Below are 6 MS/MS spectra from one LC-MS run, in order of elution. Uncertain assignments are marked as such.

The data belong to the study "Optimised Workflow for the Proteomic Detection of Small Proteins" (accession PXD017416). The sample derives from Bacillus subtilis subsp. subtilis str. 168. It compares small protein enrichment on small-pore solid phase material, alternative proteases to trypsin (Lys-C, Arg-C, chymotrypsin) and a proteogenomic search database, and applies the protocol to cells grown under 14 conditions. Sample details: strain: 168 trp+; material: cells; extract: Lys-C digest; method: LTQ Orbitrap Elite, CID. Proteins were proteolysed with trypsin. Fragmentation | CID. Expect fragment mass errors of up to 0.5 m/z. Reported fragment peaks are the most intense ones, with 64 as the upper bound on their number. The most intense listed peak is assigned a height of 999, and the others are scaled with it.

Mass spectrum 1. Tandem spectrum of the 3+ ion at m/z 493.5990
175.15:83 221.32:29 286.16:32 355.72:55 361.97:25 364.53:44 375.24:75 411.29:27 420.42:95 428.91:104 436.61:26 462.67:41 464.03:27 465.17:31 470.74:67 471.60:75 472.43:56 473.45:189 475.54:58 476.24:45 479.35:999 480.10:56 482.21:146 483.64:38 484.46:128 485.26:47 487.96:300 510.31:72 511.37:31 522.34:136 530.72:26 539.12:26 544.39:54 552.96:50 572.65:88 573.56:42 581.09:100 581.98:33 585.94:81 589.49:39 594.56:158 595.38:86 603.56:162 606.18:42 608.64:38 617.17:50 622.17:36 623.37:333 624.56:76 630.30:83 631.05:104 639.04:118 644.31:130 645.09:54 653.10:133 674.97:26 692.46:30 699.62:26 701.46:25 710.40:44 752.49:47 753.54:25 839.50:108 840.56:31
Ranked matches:
1) (carb)-RRGGGISETFTVR: 85%
2) anything else: 15%
Intensity explained: 55% | Cleavages seen: 7 of 12
Annotated peaks: 175.15 (y(1)) | 375.24 (y(3)) | 420.42 (y(7) 2+) | 428.91 (b(8) 2+) | 479.35 (b(9) 2+) | 487.96 (p-H2O 3+) | 510.31 (b(5)-NH3) | 511.37 (b(5)-NH3 13C) | 522.34 (y(4)) | 594.56 (b(11)-H2O 2+) | 603.56 (b(11) 2+) | 623.37 (y(5)) | 624.56 (y(5) 13C) | 644.31 (b(12)-NH3 2+ or b(12)-H2O 2+) | 653.10 (b(12) 2+) | 752.49 (y(6)) | 753.54 (y(6) 13C) | 839.50 (y(7)) | 840.56 (y(7) 13C)

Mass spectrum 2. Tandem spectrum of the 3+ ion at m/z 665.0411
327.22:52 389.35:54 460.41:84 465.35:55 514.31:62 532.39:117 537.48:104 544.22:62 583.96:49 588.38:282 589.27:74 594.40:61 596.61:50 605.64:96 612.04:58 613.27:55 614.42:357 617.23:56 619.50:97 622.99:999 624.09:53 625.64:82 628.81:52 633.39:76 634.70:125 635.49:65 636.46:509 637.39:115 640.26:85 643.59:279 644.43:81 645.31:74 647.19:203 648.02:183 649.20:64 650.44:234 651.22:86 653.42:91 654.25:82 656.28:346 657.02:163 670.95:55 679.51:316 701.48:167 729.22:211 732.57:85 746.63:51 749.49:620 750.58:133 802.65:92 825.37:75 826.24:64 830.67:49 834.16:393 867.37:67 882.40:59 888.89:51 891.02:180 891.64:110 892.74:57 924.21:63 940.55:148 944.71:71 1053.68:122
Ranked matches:
1) VLNPIVIGNENEIQAK(carb)AK: 80%
2) anything else: 20%
Annotated peaks: 327.22 (b(3)) | 389.35 (y(3)) | 460.41 (y(4)) | 537.48 (y(9) 2+ or b(5)) | 588.38 (y(5)) | 589.27 (y(5) 13C) | 619.50 (b(6)-NH3) | 622.99 (y(11) 2+) | 636.46 (b(6)) | 637.39 (b(6) 13C) | 647.19 (b(12) 2+) | 679.51 (y(12) 2+) | 701.48 (y(6)) | 729.22 (y(13) 2+) | 732.57 (b(7)-NH3) | 749.49 (b(7)) | 750.58 (b(7) 13C) | 834.16 (y(15) 2+) | 891.02 (y(16) 2+) | 924.21 (b(17) 2+)

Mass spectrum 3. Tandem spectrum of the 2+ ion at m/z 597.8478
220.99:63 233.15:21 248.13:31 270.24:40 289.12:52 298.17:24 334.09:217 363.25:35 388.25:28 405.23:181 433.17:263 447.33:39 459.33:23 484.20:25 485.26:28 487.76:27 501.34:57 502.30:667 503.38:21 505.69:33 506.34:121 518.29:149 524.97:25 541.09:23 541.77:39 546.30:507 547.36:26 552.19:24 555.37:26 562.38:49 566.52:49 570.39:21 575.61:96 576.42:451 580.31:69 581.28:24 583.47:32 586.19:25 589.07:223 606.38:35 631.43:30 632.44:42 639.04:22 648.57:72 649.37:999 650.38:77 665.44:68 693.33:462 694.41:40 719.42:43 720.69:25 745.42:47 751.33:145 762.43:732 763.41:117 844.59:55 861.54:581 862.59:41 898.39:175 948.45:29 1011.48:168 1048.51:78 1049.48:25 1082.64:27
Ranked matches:
1) YGIVLFPSK(carb)K: 90%
Intensity explained: 71% | Cleavages seen: 7 of 9
Annotated peaks: 220.99 (b(2)) | 334.09 (b(3)) | 388.25 (y(3)-NH3) | 405.23 (y(3)) | 433.17 (b(4)) | 484.20 (y(4)-H2O) | 485.26 (y(4)-NH3) | 487.76 (y(8) 2+) | 502.30 (y(4)) | 503.38 (y(4) 13C) | 518.29 (a(5)) | 546.30 (b(5)) | 547.36 (b(5) 13C) | 589.07 (p-H2O 2+) | 631.43 (y(5)-H2O) | 649.37 (y(5)) | 650.38 (y(5) 13C) | 693.33 (b(6)) | 694.41 (b(6) 13C) | 745.42 (y(6)-NH3) | 762.43 (y(6)) | 763.41 (y(6) 13C) | 861.54 (y(7)) | 862.59 (y(7) 13C) | 1048.51 (b(9)) | 1049.48 (b(9) 13C)

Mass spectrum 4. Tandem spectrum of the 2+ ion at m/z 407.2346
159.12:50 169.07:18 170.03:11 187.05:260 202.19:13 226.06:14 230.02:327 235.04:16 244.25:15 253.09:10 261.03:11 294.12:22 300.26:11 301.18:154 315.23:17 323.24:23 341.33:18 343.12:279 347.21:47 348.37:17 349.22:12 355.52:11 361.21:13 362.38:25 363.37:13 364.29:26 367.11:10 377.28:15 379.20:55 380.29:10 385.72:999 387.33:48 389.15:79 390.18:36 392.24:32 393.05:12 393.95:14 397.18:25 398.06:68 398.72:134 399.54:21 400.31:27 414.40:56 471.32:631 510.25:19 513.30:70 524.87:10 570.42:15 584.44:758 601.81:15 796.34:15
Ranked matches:
1) (carb)-WIGIGPK: 90%
Intensity explained: 52% | Cleavages seen: 4 of 6
Annotated peaks: 159.12 (Imm-W) | 230.02 (b(1)) | 301.18 (y(3)) | 343.12 (b(2)) | 397.18 (y(4)-NH3) | 400.31 (b(3)) | 414.40 (y(4)) | 471.32 (y(5)) | 513.30 (b(4)) | 584.44 (y(6))

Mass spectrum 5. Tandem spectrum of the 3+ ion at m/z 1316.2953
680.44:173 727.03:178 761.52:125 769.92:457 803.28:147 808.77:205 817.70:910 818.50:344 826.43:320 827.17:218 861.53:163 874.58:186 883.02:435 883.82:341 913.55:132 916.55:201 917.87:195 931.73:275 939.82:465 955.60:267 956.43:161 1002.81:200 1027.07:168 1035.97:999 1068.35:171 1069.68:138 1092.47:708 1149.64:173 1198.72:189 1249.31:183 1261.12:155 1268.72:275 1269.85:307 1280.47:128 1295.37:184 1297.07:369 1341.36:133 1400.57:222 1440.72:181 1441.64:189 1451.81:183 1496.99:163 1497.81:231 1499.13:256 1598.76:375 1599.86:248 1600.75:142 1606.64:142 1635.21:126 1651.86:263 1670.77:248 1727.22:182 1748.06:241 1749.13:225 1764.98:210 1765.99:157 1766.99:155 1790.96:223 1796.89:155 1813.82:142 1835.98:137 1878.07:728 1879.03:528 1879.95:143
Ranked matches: unassigned

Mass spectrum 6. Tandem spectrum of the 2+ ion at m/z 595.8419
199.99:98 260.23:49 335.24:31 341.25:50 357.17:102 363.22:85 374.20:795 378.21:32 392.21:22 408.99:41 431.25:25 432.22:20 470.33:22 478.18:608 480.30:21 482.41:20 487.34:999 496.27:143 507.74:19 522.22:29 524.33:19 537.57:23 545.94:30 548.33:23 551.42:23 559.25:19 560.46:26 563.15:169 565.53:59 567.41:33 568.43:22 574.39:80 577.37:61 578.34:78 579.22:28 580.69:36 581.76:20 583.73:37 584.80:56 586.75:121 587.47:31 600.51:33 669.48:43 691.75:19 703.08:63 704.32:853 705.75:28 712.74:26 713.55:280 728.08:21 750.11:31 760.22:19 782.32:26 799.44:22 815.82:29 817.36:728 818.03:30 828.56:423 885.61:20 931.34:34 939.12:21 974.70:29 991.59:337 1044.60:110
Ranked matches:
1) (carb)-GVYDILINLK: 90%
Intensity explained: 79% | Cleavages seen: 9 of 9
Annotated peaks: 199.99 (b(2)) | 260.23 (y(2)) | 335.24 (a(3)) | 357.17 (y(6) 2+ or y(3)-NH3) | 363.22 (b(3)) | 374.20 (y(3)) | 470.33 (y(4)-NH3) | 478.18 (b(4)) | 487.34 (y(4)) | 496.27 (y(8) 2+) | 545.94 (y(9) 2+) | 586.75 (p-H2O 2+) | 600.51 (y(5)) | 704.32 (b(6)) | 713.55 (y(6)) | 799.44 (b(7)-H2O) | 817.36 (b(7)) | 828.56 (y(7)) | 991.59 (y(8)) | 1044.60 (b(9))